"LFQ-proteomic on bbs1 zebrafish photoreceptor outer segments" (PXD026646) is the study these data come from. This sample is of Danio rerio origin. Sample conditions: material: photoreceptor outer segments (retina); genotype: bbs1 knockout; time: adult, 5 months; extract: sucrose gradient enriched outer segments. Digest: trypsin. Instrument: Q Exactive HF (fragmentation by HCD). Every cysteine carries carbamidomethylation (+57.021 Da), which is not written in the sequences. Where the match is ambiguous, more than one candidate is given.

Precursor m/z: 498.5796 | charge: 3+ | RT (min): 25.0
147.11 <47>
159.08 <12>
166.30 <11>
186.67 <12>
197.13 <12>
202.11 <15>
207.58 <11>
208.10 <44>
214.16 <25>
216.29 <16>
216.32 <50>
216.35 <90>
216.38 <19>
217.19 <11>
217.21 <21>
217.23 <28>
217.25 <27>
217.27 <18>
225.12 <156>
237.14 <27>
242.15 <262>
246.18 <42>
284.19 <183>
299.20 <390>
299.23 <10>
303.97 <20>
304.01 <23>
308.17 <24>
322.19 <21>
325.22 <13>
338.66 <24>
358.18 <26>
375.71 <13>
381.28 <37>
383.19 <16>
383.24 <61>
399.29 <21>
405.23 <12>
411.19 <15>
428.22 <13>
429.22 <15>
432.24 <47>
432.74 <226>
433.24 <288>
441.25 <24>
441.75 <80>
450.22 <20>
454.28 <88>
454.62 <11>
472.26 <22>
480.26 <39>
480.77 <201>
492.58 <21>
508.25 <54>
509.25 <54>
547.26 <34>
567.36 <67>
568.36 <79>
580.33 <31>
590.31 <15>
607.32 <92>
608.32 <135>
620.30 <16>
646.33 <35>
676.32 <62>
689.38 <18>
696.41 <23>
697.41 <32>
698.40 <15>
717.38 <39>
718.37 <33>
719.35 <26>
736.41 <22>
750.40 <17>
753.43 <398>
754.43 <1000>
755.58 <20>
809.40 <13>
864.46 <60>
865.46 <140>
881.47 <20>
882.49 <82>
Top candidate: FRGGEVATPESSEK (0.90)
PTMs: none; Chemical formula: C63H100N18O24; Theoretical neutral mass: 1492.7158 Da; Precursor mass error: +0.8 ppm; Backbone bonds with an ion: 6 of 13; Protein match: Glutamate receptor (si:ch211-251b21.1, B8JLR6); Protein positions: 442-455; Order not shown by the fragments: F1-E5, P9-E10, S11-E13
What each peak is:
147.11 → y1
338.66 → y6(2+)
450.22 → y4
492.58 → p-H2O(3+)
547.26 → b5
646.33 → b6
676.32 → y6
689.38 → a7
717.38 → b7